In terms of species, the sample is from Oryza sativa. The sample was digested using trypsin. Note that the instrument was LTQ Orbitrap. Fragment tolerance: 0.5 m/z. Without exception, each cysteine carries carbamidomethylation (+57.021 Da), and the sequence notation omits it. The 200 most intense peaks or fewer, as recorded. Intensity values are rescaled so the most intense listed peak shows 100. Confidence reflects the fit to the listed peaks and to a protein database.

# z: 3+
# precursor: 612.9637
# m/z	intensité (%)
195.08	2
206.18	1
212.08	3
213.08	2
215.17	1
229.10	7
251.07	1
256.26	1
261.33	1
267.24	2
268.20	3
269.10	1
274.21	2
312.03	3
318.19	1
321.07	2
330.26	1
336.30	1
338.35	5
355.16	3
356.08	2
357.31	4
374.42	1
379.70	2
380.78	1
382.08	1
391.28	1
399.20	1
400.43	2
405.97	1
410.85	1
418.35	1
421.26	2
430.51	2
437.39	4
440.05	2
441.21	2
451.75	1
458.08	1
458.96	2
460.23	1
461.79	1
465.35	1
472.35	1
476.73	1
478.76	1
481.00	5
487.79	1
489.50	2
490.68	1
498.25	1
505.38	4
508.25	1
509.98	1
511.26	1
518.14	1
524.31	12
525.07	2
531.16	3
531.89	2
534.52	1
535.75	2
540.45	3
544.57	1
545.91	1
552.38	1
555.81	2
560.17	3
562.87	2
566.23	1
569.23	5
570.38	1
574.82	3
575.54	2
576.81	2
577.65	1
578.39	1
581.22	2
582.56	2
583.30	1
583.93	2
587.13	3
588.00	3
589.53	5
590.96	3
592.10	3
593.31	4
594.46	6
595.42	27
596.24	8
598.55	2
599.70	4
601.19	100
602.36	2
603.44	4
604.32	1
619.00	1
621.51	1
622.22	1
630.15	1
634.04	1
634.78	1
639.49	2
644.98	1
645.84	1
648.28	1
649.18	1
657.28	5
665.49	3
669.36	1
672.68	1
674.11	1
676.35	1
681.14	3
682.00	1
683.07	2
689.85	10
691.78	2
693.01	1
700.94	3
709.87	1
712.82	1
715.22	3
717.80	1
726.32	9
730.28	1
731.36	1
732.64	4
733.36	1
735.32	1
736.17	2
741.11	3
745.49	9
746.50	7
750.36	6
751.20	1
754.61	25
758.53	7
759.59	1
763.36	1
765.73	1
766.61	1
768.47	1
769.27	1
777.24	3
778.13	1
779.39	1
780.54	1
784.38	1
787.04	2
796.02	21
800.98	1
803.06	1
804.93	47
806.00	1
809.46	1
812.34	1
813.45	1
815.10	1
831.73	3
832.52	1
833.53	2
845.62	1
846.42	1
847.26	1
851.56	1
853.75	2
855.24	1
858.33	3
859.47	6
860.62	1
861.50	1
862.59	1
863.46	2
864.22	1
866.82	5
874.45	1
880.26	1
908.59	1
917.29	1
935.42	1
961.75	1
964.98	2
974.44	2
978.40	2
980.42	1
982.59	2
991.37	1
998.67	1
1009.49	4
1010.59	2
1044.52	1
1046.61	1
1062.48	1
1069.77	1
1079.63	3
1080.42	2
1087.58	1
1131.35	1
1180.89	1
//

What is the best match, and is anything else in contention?
NNTEYKLDTFSSVYR [confident]

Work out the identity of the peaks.
212.08 is b(2)-NH3, 229.10 is b(2), 338.35 is y(2), 437.39 is y(3), 524.31 is y(4), 540.45 is b(9)²⁺, 593.31 is y(5)-H2O, 689.85 is y(11)²⁺, 700.94 is b(12)²⁺, 745.49 is y(12)-H2O²⁺, 754.61 is y(12)²⁺, 758.53 is y(6), 759.59 is y(6) M+1, 796.02 is y(13)-H2O²⁺, 804.93 is y(13)²⁺, 859.47 is y(7), 860.62 is y(7) M+1, 974.44 is y(8), 978.40 is b(8), 1079.63 is b(9)